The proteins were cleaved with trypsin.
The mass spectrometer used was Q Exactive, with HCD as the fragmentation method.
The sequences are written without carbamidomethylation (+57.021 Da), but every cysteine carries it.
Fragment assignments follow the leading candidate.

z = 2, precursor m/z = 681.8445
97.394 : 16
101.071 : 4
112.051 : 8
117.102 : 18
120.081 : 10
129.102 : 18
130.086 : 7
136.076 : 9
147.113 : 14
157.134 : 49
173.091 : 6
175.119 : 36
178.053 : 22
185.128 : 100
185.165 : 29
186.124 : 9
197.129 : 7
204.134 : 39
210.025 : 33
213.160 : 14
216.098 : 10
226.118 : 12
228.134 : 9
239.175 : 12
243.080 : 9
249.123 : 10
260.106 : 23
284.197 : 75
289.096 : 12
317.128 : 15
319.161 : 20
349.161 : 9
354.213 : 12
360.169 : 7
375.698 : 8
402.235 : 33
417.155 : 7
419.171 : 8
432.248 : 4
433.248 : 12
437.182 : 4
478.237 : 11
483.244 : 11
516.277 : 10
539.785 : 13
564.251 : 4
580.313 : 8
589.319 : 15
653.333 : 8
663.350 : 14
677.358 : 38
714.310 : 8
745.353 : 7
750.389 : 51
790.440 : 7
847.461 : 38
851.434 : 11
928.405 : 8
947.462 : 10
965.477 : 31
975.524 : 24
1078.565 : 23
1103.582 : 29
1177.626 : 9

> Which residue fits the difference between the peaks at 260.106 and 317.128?
The gap equals 57.022 and corresponds to glycine (G), which has a residue mass of 57.021.

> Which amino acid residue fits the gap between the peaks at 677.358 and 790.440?
Gap of 113.082 observed, consistent with residue mass 113.084 for leucine or isoleucine (L/I).

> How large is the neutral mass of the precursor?
1361.674 Da, i.e. (m/z − 1.00728) × 2.

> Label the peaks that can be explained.
imm Q = 101.071; y1 = 175.119; b2 = 260.106; b3 = 317.128; y5-NH3 = 516.277; y7 = 677.358; y8 = 790.440; y9 = 847.461; y10 = 975.524; y12 = 1103.582

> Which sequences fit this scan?
VCGAQGISGTGSLR
Chance of being right: 99%
Other contenders: none

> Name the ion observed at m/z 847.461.
The peak at m/z 847.461 is the ion y9, which here means the last 9 residues (GISGTGSLR), charge 1+.

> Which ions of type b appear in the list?
b2 and b3.